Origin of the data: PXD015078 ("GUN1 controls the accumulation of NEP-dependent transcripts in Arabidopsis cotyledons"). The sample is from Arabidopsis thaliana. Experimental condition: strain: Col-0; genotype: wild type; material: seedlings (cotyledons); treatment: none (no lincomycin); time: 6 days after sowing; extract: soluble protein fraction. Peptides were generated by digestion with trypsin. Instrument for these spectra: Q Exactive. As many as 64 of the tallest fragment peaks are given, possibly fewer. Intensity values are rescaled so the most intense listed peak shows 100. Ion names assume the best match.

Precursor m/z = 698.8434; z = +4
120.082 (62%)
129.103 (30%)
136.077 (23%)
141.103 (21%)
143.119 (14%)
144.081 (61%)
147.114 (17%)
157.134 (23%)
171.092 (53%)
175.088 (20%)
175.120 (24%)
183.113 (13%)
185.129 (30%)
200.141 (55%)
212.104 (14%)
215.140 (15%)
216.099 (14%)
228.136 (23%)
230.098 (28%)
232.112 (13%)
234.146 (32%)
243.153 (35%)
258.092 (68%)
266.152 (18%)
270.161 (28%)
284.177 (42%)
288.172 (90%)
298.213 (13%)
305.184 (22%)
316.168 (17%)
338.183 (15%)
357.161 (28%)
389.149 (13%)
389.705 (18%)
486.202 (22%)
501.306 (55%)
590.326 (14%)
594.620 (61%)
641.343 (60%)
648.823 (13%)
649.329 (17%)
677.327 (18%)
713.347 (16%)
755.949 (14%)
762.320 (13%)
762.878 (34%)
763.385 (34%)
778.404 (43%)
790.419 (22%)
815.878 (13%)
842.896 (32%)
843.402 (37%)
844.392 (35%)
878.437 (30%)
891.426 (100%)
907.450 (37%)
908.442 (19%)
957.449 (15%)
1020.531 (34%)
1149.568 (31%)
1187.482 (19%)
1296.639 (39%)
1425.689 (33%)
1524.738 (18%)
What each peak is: 147.114 [y1] | 234.146 [y2] | 305.184 [y3] | 501.306 [y5] | 815.878 [y14^2+] | 844.392 [y15^2+] | 228.136 [b2] | 677.327 [b6] | 790.419 [b7] | 129.103 [y1-H2O] | 200.141 [a2] | 316.168 [internal-AIM] | 120.082 [imm(F)] | 136.077 [imm(Y)]
Interpretation: NISQYAIMAIGMQVEDHQFDPVASK (very likely)
Molecular formula: C122H190N32O39S2 | Backbone bonds with an ion: 9 of 24 | Observed mass: 2791.344 Da | Residues whose order the peaks leave open: N1-I2, S3-A6, M8-I10, M12-D20, P21-V22